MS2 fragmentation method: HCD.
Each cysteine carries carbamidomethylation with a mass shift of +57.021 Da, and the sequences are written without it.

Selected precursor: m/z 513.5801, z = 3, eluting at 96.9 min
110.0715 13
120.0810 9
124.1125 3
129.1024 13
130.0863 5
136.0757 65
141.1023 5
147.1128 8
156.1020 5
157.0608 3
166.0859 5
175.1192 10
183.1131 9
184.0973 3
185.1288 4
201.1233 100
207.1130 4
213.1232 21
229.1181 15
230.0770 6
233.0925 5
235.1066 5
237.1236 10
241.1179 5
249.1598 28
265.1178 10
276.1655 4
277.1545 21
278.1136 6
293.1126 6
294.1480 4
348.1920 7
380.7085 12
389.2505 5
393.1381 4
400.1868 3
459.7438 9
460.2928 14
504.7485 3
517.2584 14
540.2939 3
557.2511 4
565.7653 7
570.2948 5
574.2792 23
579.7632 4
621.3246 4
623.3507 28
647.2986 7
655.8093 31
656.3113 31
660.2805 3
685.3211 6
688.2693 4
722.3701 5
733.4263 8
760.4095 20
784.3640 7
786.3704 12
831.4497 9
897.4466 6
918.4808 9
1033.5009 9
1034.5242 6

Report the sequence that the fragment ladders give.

The precursor is at m/z 513.5801, its charge is 3+, and its neutral mass is 1537.718 Da.

y ladder (C-terminus first), start = water + proton (19.018):
y1 175.1192: +156.1014 = R
y2 276.1655: +101.0463 = T
y3 389.2505: +113.0850 = L/I
y4 460.2928: +71.0423 = A
y5 623.3507: +163.0579 = Y
y6 760.4095: +137.0588 = H
y7 831.4497: +71.0402 = A
y8 918.4808: +87.0311 = S
y9 1033.5009: +115.0201 = D
From the last y ion to the whole peptide (MH+): 505.22 = a gap (residues unknown)

What the steps support is <gap 505.22>DSAHYALTR; they leave the rest open. L is written for L/I.

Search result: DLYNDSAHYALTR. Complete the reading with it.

DLYN weighs 505.217, for the gap of 505.22.
The whole peptide comes to 1537.716 Da, against 1537.718 measured.

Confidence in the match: almost certain
Peak identities: 175.1192: y1, 276.1655: y2, 389.2505: y3, 460.2928: y4, 623.3507: y5, 760.4095: y6, 380.7085: y6^2, 831.4497: y7, 918.4808: y8, 459.7438: y8^2, 1033.5009: y9, 517.2584: y9^2, 574.2792: y10^2, 655.8093: y11^2, 229.1181: b2, 565.7653: y10-NH3^2, 647.2986: y11-NH3^2, 201.1233: a2, 185.1288: internal AL, 207.1130: internal YA-CO, 230.0770: internal ND, 235.1066: internal YA, 249.1598: internal LY-CO, 277.1545: internal LY, 278.1136: internal YN, 348.1920: internal YAL, 393.1381: internal YND, 110.0715: imm. H, 136.0757: imm. Y, 656.3113: y11^2 M+1